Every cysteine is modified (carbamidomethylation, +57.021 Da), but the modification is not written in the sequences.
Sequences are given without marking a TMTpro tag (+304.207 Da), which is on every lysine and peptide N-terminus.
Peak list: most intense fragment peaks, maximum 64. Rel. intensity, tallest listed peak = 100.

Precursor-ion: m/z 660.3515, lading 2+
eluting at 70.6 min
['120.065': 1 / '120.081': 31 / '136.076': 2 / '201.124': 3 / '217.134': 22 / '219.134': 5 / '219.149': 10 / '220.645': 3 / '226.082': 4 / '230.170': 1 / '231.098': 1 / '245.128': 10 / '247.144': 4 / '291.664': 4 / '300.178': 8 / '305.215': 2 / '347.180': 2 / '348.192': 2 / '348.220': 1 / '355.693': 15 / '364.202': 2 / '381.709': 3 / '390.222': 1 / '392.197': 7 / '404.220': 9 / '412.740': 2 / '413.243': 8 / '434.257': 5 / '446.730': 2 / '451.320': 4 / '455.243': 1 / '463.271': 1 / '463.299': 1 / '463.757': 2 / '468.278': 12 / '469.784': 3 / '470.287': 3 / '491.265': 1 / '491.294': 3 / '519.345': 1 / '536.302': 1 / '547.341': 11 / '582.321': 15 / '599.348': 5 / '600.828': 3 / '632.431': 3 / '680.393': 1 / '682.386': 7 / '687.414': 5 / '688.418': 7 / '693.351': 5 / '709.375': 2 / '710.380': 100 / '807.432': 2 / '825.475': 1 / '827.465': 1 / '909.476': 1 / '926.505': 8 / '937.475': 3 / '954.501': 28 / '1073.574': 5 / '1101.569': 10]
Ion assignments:
m/z 120.065: y_1
m/z 219.134: y_2
m/z 468.278: b_1
m/z 582.321: b_2
m/z 710.380: b_3
m/z 807.432: b_4
m/z 954.501: b_5
m/z 1101.569: b_6
m/z 201.124: y_2-H2O
m/z 348.192: y_3-H2O
m/z 693.351: b_3-NH3
m/z 937.475: b_5-NH3
m/z 682.386: a_3
m/z 926.505: a_5
m/z 1073.574: a_6
m/z 217.134: int(PF-CO)
m/z 219.149: int(FV-CO)
m/z 245.128: int(PF)
m/z 247.144: int(FV)
m/z 392.197: int(PFF)
m/z 491.265: int(PFFV)
m/z 120.081: imm F
m/z 136.076: imm Y
m/z 305.215: tag ion
Top hit: YNQPFFVT [99%]
Mass error: +0.2 ppm | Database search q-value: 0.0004 | Organism: Mus musculus | Measured neutral mass: 1318.688 Da | Order not shown by the fragments: none

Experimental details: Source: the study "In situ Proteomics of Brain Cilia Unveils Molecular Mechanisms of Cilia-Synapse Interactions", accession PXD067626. Species: Mus musculus. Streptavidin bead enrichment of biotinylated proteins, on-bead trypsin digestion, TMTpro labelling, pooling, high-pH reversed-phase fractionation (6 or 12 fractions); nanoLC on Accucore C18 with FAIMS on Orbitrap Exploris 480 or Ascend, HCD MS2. Sample conditions: extract: streptavidin-enriched biotinylated proteins; fraction: fraction 7. Enzyme: trypsin. MS2 fragmentation method: HCD.